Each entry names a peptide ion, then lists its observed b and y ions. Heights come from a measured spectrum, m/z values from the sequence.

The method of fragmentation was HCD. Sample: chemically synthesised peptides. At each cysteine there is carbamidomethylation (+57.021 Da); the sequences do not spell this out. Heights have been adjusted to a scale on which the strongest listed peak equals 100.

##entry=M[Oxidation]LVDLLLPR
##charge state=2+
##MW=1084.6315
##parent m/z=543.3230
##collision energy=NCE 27
175.1190:2 (y1)
261.1267:51 (b2)
272.1717:34 (y2)
360.1952:47 (b3)
385.2558:26 (y3)
475.2221:11 (b4)
498.3398:30 (y4)
588.3062:8 (b5)
611.4239:25 (y5)
701.3902:8 (b6)
726.4509:100 (y6)
814.4743:5 (b7)
825.5193:97 (y7)
938.6033:11 (y8)
$$$$

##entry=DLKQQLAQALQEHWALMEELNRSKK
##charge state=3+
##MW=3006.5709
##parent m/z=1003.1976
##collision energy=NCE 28
357.2133:2 (b3)
485.2718:3 (b4)
613.3304:2 (b5)
726.4145:2 (b6)
752.3994:1 (b13²⁺)
752.9007:1 (y12²⁺)
821.4301:1 (y13²⁺)
949.9807:1 (y15²⁺)
1003.0198:18 (b17²⁺)
1003.5531:100 (y8)
1006.5228:2 (y16²⁺)
1042.0413:3 (y17²⁺)
1106.0706:3 (y18²⁺)
1134.5936:1 (y9)
1141.5891:6 (y19²⁺)
1198.1312:4 (y20²⁺)
1262.1605:3 (y21²⁺)
1318.7147:2 (y11)
1326.1897:3 (y22²⁺)
$$$$

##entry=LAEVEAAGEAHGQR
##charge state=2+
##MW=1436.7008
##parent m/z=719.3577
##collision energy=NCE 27
175.1190:9 (y1)
185.1284:27 (b2)
314.1711:59 (b3)
360.1990:21 (y3)
413.2395:23 (b4)
448.7203:9 (y9²⁺)
497.2579:24 (y4)
513.2416:13 (y10²⁺)
542.2820:13 (b5)
562.7758:39 (y11²⁺)
568.2950:30 (y5)
613.3192:16 (b6)
627.2971:47 (y12²⁺)
662.8157:27 (y13²⁺)
684.3563:14 (b7)
697.3376:12 (y6)
741.3777:3 (b8)
754.3591:100 (y7)
825.3962:79 (y8)
870.4203:3 (b9)
896.4333:89 (y9)
941.4575:4 (b10)
1025.4760:91 (y10)
1078.5164:10 (b11)
1124.5443:30 (y11)
1253.5869:14 (y12)
1263.5964:3 (b13)
$$$$

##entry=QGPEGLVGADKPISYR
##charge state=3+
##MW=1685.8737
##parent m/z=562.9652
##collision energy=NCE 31
175.1190:19 (y1)
186.0873:9 (b2)
283.1401:5 (b3)
318.1792:18 (y5²⁺)
338.1823:3 (y2)
382.2267:16 (y6²⁺)
425.2143:13 (y3)
439.7402:4 (y7²⁺)
475.2587:3 (y8²⁺)
503.7694:53 (y9²⁺)
538.2984:13 (y4)
553.3036:45 (y10²⁺)
575.2986:3 (b12²⁺)
609.8457:13 (y11²⁺)
635.3511:100 (y5)
638.3564:64 (y12²⁺)
681.3566:5 (b7)
702.8777:17 (y13²⁺)
738.3781:4 (b8)
751.4041:18 (y14²⁺)
763.4461:17 (y6)
779.9149:10 (y15²⁺)
809.4152:4 (b9)
878.4730:8 (y7)
1006.5316:19 (y9)
1105.6000:3 (y10)
$$$$

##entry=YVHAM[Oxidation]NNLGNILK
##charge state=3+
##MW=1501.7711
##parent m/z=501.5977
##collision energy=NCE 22
147.1128:8 (y1)
260.1969:7 (y2)
263.1390:2 (b2)
309.6389:2 (b5²⁺)
329.2183:3 (y6²⁺)
366.6603:3 (b6²⁺)
373.2809:2 (y3)
386.2398:1 (y7²⁺)
400.1979:2 (b3)
423.6818:39 (b7²⁺)
471.2350:1 (b4)
480.2238:16 (b8²⁺)
487.3239:5 (y4)
544.3453:100 (y5)
565.7560:3 (b10²⁺)
618.2704:4 (b5)
620.8270:4 (y11²⁺)
622.2980:3 (b11²⁺)
657.4294:22 (y6)
670.3612:2 (y12²⁺)
732.3134:4 (b6)
771.4723:2 (y7)
846.3563:21 (b7)
$$$$